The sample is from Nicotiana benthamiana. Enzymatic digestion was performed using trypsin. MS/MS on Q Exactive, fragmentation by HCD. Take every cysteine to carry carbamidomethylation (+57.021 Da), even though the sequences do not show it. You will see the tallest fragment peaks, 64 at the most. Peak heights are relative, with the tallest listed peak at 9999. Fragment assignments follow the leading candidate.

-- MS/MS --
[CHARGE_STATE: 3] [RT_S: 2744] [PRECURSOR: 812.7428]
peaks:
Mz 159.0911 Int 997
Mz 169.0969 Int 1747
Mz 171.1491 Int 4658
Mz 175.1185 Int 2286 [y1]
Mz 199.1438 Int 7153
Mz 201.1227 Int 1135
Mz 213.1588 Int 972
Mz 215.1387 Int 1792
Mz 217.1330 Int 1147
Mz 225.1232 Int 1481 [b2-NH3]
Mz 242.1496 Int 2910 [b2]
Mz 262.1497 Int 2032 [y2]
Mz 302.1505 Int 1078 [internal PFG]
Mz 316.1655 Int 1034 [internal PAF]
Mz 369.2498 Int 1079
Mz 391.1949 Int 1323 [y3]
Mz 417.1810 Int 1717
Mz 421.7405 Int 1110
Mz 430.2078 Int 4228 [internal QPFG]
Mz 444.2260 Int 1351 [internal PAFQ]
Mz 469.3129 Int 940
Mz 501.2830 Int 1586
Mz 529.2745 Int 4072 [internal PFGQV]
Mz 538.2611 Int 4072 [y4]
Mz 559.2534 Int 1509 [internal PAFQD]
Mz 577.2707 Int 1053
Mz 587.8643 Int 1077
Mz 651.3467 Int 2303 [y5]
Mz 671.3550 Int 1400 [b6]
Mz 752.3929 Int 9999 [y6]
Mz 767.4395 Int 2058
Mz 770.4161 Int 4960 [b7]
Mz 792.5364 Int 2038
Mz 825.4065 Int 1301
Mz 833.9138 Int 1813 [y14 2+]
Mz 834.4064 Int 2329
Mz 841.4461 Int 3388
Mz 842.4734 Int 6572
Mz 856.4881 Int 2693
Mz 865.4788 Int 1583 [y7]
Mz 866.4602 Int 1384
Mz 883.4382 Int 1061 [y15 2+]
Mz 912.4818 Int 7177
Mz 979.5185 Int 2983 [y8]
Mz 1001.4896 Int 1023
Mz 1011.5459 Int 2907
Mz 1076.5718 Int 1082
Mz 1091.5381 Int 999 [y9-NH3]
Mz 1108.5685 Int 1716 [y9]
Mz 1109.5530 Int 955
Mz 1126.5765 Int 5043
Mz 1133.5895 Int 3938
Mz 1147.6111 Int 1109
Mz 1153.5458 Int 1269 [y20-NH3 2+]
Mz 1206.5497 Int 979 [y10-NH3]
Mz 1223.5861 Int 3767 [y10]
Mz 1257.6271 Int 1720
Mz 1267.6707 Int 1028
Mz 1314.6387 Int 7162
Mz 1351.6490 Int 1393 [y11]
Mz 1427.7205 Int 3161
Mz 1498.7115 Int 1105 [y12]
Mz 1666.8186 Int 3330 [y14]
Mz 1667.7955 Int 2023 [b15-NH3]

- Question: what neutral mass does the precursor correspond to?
  2435.207 Da. Working: subtract the proton mass 1.00728 from the m/z, then multiply by 3.

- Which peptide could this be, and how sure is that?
  IQPFGQVPAFQDENITLFESR [firm]
Further peaks fit a co-eluting peptide: VVIGMDVAASEFFLK, charge 2, m/z 813.43; its peaks: b2 199.1438, b4 369.2498, y7 841.4461, y8 912.4818, y9 1011.5459, y10 1126.5765, y12 1314.6387, y13 1427.7205